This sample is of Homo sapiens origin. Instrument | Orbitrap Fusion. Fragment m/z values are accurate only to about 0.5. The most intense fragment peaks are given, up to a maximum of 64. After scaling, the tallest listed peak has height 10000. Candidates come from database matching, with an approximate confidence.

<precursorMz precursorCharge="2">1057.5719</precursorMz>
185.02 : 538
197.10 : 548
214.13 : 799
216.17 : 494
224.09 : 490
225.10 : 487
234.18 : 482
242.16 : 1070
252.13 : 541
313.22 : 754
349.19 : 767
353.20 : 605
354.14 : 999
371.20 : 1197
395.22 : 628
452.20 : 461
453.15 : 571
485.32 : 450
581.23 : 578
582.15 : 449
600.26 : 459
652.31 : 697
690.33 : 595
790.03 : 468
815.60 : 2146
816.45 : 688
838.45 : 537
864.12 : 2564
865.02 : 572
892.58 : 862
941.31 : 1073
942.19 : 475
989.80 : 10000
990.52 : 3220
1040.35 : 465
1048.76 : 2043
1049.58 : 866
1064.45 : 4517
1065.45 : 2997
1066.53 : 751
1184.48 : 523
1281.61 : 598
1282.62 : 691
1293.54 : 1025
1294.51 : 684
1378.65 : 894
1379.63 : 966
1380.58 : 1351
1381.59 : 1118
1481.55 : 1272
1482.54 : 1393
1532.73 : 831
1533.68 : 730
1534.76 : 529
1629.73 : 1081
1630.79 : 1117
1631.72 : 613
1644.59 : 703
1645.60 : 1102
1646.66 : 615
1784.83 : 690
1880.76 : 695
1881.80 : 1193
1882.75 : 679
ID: K[Label:13C(6)15N(2)]PPGPPPGPPPPQVVQMYGR[Label:13C(6)15N(4)]
Match probability: 0.99
Mods: a heavy SILAC label on K1 and a heavy SILAC label on R20
Formula: C85[13C]12H150N20[15N]6O24S
Theoretical neutral mass: 2113.1262 Da
Source protein: WW domain-binding protein 11 (WBP11, Q9Y2W2)
Protein's organism: Homo sapiens
Stretches of unproven order: P7-G8, Q13-Q16, M17-Y18
Peaks accounted for: y19²⁺ = 989.80, y8 = 990.52, y16²⁺ = 864.12, y15²⁺ or b9-H2O = 815.60, p-H2O²⁺ = 1048.76, b4-NH3 = 371.20, y15 iso1 = 1630.79, y15 = 1629.73, y18²⁺ = 941.31, y2 = 242.16, y12 iso1 = 1379.63, y12 = 1378.65, y17²⁺ = 892.58, y14 = 1532.73, b3-H2O = 313.22, y14 iso1 = 1533.68, y18 = 1880.76, y11 = 1281.61, y1 = 185.02, y10 = 1184.48, b2-H2O = 216.17, y2-H2O = 224.09, b2 = 234.18, b16²⁺ = 790.03, b5 = 485.32